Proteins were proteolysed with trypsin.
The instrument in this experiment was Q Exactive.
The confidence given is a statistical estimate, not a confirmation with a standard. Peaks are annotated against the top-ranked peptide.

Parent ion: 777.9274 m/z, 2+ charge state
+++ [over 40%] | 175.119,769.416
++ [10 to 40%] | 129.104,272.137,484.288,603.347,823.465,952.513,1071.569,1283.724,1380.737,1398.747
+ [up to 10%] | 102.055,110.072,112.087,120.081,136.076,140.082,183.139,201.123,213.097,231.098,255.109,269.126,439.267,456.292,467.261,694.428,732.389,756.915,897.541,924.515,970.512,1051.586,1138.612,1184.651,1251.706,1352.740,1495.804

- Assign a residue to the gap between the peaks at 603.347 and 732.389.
  It works out to 129.042, which fits glutamate (E) (residue mass 129.043).

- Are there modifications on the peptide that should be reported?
  None.

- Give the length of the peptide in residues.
  Residues: 13.

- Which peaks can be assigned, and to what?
  175.119: y1 +R
603.347: y5
732.389: y6 +E
1071.569: y9 +PLE
1184.651: y10 +L
1283.724: y11 +V
1398.747: y12 +D
272.137: b2 +RD
484.288: b4 +VL
694.428: b6 +PL
823.465: b7 +E
952.513: b8 +E
1051.586: b9 +V
1138.612: b10 +S
1251.706: b11 +I
1380.737: b12 +E
255.109: b2-17
467.261: b4-17
456.292: a4
924.515: a8
1352.740: a12
769.416: p-17(2+)
201.123: internal SI
102.055: Imm-E
112.087: Imm-R-17

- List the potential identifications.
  {"RDVLPLEEVSIER": "99%"}

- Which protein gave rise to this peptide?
  Endoplasmic reticulum protein 27 (LOC107048995, A0A8V0YG28), residues 240 to 252.

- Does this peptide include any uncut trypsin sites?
  No cut occurred after R1, so the count is 1.

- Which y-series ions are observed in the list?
  y1, y5, y6, y9, y10, y11 and y12.

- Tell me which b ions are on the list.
  b2, b4, b6, b7, b8, b9, b10, b11 and b12.